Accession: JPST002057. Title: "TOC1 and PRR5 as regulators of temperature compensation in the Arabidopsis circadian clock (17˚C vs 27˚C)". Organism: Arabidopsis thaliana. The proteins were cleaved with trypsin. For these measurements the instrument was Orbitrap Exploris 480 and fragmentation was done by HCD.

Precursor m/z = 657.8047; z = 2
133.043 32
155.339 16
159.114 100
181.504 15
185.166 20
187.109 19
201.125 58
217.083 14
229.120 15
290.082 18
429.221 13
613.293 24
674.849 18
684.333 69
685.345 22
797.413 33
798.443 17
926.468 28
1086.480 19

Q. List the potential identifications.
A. DLC[+57.0215]EIATYSSR - firm

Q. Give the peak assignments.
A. 684.333 y6; 201.125 a2; 797.413 y7; 133.043 imm C(cam); 926.468 y8; 613.293 y5; 1086.480 y9; 290.082 internal C[+57.0215]E; 229.120 b2

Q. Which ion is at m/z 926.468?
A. The ion y8 accounts for m/z 926.468: the last 8 residues (EIATYSSR), charge 1+.

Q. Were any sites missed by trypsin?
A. Zero missed sites.